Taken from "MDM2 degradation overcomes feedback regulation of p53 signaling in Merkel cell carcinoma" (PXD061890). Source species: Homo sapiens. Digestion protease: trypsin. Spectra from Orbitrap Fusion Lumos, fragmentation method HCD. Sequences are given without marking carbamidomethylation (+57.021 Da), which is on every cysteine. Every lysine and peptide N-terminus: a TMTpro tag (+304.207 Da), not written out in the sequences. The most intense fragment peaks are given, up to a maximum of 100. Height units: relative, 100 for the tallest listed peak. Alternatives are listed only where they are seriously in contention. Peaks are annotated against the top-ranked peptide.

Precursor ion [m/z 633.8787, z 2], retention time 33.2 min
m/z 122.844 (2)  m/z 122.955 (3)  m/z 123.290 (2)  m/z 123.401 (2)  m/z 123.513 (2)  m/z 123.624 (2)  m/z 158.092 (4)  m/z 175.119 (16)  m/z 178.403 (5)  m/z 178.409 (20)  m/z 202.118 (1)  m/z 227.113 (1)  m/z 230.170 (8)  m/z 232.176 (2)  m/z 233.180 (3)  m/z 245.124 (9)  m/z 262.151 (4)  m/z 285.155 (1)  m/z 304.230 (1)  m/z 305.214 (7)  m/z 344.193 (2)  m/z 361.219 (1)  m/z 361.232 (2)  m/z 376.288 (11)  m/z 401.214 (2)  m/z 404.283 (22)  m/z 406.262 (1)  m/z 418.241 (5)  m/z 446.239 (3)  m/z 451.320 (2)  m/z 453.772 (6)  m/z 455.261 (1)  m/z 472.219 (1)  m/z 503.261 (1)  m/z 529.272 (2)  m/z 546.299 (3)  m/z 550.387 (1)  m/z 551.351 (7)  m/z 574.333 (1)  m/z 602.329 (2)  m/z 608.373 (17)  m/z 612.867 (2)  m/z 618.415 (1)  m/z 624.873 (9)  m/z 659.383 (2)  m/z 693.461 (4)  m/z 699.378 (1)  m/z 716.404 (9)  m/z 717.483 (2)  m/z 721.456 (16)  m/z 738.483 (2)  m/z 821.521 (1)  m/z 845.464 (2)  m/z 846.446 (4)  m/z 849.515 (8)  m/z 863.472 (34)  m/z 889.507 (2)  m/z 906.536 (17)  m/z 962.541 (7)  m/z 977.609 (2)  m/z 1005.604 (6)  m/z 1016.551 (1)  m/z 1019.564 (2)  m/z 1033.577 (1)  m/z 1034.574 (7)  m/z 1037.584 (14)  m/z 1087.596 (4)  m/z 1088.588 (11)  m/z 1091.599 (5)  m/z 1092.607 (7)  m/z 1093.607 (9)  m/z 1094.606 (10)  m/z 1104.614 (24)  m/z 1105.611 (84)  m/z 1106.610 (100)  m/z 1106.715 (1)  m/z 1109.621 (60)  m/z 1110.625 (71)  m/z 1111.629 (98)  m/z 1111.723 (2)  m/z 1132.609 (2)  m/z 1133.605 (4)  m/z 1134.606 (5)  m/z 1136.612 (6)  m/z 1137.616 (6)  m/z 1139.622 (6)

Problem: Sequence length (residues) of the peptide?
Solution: The peptide has 9 residues.

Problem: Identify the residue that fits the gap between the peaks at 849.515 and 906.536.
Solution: The match is glycine (G): gap 57.021, residue mass 57.021.

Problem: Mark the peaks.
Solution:
863.472 y8
404.283 b1
608.373 b3
906.536 b6
721.456 b4
175.119 y1
376.288 a1
624.873 p-H2O^2
716.404 y7
245.124 y2-NH3
849.515 b5
305.214 whole tag
551.351 b2
1005.604 b7
418.241 y4
158.092 y1-NH3
693.461 a4
262.151 y2
846.446 y8-NH3
446.239 internal FGLQ
546.299 y5
977.609 a7
401.214 y4-NH3
845.464 y8-H2O
529.272 y5-NH3
659.383 y6
889.507 b6-NH3
344.193 y3-NH3
285.155 internal QGV
699.378 y7-NH3
361.219 y3
821.521 a5

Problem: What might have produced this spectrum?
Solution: VFGLQGVSR
Estimated probability: 0.99